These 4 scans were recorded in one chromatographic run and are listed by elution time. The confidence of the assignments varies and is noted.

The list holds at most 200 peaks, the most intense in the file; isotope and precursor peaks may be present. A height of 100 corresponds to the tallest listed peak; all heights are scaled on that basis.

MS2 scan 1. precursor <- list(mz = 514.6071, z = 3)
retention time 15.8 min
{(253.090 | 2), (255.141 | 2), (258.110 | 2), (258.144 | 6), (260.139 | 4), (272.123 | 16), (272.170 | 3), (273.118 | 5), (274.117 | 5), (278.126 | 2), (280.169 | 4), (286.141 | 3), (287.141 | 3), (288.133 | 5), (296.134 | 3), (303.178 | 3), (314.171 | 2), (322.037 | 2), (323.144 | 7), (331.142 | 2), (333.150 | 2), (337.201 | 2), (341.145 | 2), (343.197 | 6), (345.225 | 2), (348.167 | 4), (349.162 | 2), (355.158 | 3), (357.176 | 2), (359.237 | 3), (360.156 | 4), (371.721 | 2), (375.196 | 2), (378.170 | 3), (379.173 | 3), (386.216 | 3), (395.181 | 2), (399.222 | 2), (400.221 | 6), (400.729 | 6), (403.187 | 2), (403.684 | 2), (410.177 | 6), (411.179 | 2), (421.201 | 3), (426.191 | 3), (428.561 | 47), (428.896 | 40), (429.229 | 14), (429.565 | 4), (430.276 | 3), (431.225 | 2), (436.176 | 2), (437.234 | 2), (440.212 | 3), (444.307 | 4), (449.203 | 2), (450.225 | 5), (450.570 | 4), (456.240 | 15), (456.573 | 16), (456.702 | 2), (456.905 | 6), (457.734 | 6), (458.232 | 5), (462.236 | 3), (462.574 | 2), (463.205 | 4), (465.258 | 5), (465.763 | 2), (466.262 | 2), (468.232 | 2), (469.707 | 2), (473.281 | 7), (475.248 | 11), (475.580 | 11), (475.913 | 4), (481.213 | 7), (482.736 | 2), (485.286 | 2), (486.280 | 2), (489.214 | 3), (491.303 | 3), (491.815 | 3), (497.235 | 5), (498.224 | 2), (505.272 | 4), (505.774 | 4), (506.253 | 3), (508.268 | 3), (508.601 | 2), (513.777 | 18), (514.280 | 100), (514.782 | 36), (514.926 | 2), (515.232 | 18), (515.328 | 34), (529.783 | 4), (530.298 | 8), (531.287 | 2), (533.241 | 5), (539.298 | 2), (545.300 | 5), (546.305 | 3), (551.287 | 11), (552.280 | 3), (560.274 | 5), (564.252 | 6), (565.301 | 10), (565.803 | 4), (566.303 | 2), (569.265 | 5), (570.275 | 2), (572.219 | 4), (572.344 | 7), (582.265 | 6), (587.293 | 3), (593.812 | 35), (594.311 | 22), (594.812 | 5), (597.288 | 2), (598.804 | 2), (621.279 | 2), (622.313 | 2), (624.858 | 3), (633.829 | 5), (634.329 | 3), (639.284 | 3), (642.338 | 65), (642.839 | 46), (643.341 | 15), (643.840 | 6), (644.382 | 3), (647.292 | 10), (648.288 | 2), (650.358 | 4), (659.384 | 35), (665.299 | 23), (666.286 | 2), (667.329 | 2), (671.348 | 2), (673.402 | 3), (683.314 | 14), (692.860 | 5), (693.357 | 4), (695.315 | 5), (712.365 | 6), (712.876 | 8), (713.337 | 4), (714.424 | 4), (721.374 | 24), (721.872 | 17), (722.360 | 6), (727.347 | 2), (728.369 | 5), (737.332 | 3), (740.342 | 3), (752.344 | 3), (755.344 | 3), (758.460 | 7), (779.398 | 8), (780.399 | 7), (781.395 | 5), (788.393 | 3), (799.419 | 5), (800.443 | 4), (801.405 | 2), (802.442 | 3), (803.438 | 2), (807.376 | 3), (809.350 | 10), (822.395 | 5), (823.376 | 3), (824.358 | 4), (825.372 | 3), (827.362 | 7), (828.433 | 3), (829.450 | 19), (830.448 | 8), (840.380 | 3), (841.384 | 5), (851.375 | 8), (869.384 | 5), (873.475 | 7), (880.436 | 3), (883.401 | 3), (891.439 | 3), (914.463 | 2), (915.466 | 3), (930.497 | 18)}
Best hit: VGTPGAELQEDRLR via the M+1 peak
Confidence: 99%
Could also be: -
Share of listed intensity explained: 32% | Cleavages seen: 9 of 13 | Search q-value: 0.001
Fragment ions: GAE internal at 258.110, b3 at 258.144, y4++ at 280.169, AEL internal at 314.171, PGAE internal at 355.158, y11+++ at 428.561, y11+++ isotope at 428.896, y11+++ 2nd isotope at 429.229, y11+++ 3rd isotope at 429.565, y3 at 444.307, y7++ at 465.258, y7++ isotope at 465.763, y7++ 2nd isotope at 466.262, p-H2O+++ at 508.268, p-H2O+++ isotope at 508.601, y8++ at 529.783, y9++ at 565.301, y9++ isotope at 565.803, y9++ 2nd isotope at 566.303, y10++ at 593.812, y10++ isotope at 594.311, y10++ 2nd isotope at 594.812, y11-NH3++ at 633.829, y11-NH3++ isotope at 634.329, y11++ at 642.338, y11++ isotope at 642.839, y11++ 2nd isotope at 643.341, y11++ 3rd isotope at 643.840, y5-NH3 at 671.348, y12++ at 692.860, y12++ isotope at 693.357, y13-H2O++ at 712.365, y13++ at 721.374, y13++ isotope at 721.872

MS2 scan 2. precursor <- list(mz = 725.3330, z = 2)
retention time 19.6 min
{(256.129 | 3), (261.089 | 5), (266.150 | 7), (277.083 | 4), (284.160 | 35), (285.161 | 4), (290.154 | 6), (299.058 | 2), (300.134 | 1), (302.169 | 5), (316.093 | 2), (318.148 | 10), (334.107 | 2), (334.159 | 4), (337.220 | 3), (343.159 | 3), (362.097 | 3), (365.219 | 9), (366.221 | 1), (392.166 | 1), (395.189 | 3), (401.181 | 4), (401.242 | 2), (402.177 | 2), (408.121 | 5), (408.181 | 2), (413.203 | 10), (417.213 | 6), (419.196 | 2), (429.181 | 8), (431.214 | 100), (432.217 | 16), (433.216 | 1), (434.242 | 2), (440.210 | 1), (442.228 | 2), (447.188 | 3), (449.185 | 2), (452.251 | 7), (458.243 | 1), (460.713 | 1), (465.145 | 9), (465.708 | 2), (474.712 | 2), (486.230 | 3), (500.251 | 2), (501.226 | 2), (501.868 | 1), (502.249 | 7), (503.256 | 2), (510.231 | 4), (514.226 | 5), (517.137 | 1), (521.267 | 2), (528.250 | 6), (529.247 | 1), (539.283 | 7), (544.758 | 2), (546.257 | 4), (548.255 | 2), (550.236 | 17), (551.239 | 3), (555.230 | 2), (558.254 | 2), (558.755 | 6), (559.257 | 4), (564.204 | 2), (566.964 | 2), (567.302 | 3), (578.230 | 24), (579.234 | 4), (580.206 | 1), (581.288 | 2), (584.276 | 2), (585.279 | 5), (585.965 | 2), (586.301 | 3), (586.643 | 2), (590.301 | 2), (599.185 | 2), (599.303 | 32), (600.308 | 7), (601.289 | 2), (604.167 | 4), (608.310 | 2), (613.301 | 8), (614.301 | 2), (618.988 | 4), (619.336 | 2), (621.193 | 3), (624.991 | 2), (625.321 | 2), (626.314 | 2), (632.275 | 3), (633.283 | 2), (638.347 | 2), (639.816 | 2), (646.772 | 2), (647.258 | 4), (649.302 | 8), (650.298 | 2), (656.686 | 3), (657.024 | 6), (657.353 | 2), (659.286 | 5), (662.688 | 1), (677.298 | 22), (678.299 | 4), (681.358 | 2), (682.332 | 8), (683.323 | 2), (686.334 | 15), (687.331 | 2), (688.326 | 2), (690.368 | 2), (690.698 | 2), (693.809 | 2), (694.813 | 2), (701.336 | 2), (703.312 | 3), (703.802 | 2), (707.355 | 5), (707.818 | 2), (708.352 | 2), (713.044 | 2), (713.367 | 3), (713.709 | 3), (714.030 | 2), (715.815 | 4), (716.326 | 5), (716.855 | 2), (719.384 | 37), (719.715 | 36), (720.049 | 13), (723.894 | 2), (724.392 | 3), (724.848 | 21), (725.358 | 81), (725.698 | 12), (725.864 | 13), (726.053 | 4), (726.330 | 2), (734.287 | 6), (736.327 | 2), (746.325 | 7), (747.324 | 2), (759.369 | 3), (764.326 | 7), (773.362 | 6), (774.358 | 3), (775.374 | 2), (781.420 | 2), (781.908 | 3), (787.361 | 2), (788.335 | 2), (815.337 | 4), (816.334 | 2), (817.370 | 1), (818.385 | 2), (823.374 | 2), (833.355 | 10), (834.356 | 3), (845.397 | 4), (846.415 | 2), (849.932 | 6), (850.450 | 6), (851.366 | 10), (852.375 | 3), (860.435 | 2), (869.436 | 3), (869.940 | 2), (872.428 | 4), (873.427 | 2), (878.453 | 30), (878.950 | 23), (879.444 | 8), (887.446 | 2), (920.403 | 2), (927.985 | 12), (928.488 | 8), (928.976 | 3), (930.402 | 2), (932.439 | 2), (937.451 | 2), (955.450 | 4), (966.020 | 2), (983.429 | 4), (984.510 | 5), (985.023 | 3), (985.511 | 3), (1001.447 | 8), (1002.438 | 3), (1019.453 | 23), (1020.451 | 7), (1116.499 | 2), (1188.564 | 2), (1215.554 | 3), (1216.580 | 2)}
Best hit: M[Oxidation]EMGLVSSPAPVSE
Confidence: 55%
Could also be: MEM[Oxidation]GLVSSPAPVSE (40%)
The site of the modification is ambiguous.
Fragment ions, taking the likeliest candidate: SPA internal at 256.129, EM internal at 261.089, PAP internal at 266.150, b2 at 277.083, PVS internal at 284.160, PVS internal isotope at 285.161, y3 at 334.159, SSPA internal at 343.159, PAPV internal at 365.219, PAPV internal isotope at 366.221, b3 at 408.121, y4-H2O at 413.203, y4 at 431.214, y4 isotope at 432.217, y4 2nd isotope at 433.216, PAPVS internal at 452.251, b4 at 465.145, y5 at 502.249, y5 isotope at 503.256, a5 at 550.236, a5 isotope at 551.239, b5 at 578.230, b5 isotope at 579.234, y6-H2O at 581.288, y6 at 599.303, y6 isotope at 600.308, b6-CH4SO at 613.301, b6-CH4SO isotope at 614.301, a6 at 649.302, b6-H2O at 659.286, b6 at 677.298, b6 isotope at 678.299, y7 at 686.334, p-H2O++ at 716.326, b7-H2O at 746.325, b7-H2O isotope at 747.324, b7 at 764.326, y8 at 773.362, y8 isotope at 774.358, b8-CH4SO at 787.361, b8-H2O at 833.355, b8-H2O isotope at 834.356, b8 at 851.366, b8 isotope at 852.375, y9 at 872.428, y9 isotope at 873.427, b9-H2O at 930.402, b10-CH4SO at 955.450, b10-H2O at 1001.447, b10 at 1019.453, b10 isotope at 1020.451, b11 at 1116.499, b12 at 1215.554

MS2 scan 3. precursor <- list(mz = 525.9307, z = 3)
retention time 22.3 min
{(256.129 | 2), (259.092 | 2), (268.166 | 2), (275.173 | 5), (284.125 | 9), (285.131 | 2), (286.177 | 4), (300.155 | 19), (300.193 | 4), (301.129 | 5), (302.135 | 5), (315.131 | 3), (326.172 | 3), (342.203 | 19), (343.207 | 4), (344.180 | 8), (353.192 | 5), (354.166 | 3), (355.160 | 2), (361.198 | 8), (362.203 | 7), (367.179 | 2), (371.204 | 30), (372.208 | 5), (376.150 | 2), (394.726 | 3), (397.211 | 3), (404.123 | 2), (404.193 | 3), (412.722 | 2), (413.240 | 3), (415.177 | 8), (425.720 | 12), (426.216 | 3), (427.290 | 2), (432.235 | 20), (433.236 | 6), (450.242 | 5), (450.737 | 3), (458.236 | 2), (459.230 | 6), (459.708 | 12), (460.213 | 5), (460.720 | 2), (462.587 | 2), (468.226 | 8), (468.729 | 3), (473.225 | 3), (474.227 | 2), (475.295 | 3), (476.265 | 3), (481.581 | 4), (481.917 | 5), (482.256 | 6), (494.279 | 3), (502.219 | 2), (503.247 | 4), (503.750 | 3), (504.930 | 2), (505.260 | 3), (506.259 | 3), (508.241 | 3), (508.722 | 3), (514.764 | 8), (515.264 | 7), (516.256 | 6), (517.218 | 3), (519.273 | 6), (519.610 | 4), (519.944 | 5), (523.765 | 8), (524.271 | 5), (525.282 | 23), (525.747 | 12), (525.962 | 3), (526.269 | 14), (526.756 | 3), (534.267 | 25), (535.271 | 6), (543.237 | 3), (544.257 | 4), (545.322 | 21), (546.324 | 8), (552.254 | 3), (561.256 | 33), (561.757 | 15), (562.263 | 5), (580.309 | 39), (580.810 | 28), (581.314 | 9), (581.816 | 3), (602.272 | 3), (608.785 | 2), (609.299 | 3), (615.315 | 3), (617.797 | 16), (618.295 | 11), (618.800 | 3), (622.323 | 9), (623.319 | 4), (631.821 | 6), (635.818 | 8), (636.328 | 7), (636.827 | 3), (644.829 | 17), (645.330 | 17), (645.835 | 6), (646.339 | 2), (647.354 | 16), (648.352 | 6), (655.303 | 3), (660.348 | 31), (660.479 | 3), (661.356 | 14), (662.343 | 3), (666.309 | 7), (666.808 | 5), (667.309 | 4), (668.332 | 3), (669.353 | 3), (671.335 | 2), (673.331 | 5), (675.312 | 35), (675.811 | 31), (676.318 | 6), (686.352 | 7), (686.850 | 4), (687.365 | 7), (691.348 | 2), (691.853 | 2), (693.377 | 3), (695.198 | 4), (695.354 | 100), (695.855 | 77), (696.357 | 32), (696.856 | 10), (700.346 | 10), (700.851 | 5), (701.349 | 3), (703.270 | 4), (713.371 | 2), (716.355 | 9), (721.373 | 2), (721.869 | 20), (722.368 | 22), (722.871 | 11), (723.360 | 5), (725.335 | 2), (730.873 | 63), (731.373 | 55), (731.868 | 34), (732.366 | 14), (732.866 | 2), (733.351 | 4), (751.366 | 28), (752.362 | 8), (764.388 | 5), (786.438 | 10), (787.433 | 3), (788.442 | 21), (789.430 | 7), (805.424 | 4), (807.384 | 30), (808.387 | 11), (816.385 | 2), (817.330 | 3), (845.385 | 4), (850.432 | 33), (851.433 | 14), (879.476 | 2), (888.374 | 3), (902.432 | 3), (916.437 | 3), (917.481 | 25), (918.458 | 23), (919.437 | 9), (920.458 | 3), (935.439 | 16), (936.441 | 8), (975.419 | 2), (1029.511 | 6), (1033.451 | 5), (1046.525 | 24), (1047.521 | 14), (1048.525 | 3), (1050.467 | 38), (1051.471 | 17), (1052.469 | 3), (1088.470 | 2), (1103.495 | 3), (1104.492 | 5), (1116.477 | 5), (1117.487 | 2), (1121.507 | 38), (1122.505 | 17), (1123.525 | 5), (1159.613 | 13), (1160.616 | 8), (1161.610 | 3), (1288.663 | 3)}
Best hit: LIDLADQC[Carbamidomethyl]LYHSK
Confidence: 99%
Could also be: -
Share of listed intensity explained: 28% | Cleavages seen: 9 of 12 | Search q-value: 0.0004 | Peptide ends: one end was not made by the enzyme
Fragment ions: DLA internal at 300.155, ADQ internal at 315.131, b3 at 342.203, b3 isotope at 343.207, y3-H2O at 353.192, y3 at 371.204, y3 isotope at 372.208, DQC[Carbamidomethyl] internal at 404.123, y6++ at 404.193, IDLA internal at 413.240, y7-NH3++ at 459.708, y7-NH3++ isotope at 460.213, y7++ at 468.226, y7++ isotope at 468.729, y4-H2O at 516.256, y4 at 534.267, y4 isotope at 535.271, y9-H2O++ at 552.254, y9++ at 561.256, y9++ isotope at 561.757, y9++ 2nd isotope at 562.263, y10++ at 617.797, y10++ isotope at 618.295, y10++ 2nd isotope at 618.800, y5 at 647.354, y5 isotope at 648.352, y11-H2O++ at 666.309, y11-H2O++ isotope at 666.808, y11-H2O++ 2nd isotope at 667.309, y11++ at 675.312, y11++ isotope at 675.811, y11++ 2nd isotope at 676.318, y6 at 807.384, y6 isotope at 808.387, y7 at 935.439, y7 isotope at 936.441, y8 at 1050.467, y8 isotope at 1051.471, y8 2nd isotope at 1052.469, y9-H2O at 1103.495, y9 at 1121.507, y9 isotope at 1122.505

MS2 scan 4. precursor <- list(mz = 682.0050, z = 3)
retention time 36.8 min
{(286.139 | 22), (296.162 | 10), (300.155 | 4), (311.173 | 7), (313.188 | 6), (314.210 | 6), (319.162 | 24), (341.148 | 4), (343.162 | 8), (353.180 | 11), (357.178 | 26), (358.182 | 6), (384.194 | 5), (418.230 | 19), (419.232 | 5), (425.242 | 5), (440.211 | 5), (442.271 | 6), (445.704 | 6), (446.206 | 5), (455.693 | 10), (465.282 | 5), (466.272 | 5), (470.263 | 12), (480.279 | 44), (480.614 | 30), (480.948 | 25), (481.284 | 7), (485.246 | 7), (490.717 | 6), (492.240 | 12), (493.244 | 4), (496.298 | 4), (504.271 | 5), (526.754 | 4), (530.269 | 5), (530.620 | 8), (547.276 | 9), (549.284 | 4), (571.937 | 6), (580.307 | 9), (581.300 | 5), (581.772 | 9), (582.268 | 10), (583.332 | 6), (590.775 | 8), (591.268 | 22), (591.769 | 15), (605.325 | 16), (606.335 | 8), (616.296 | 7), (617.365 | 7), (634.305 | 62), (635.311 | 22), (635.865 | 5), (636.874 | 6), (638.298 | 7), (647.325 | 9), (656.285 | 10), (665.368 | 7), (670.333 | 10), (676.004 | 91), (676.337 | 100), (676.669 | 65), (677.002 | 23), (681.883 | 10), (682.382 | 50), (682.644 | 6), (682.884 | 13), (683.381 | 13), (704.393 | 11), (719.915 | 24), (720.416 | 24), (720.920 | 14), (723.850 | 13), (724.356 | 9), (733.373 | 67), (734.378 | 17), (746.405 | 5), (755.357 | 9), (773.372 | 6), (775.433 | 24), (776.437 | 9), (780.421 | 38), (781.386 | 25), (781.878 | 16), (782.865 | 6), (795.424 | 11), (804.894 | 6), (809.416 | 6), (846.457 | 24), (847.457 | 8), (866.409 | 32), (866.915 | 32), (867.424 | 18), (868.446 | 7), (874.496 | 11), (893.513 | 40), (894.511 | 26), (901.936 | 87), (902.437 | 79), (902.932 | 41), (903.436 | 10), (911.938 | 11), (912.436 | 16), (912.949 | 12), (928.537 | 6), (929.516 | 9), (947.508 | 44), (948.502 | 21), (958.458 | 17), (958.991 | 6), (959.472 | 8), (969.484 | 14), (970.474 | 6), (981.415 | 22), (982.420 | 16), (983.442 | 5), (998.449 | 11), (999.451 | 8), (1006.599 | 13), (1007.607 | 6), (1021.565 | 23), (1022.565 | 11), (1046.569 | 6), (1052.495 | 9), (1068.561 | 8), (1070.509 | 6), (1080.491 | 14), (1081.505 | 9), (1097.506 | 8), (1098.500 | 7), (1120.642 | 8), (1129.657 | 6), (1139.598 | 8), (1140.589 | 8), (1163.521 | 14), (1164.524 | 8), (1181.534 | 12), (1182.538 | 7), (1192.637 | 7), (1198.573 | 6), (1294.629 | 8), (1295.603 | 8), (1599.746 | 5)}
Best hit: not identified

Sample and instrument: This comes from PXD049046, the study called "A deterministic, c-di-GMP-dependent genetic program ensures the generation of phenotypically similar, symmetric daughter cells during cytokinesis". The origin of the sample is Myxococcus xanthus. Sample conditions: material: cells; treatment: biotin 100 µM and cephalexin 35 µg/ml; time: 4 h; medium: 1% CTT liquid medium; extract: streptavidin enrichment of biotinylated proteins, on-bead tryptic digest. Enzymatic digestion was performed using trypsin. Run on Orbitrap Exploris 480, fragmented with HCD.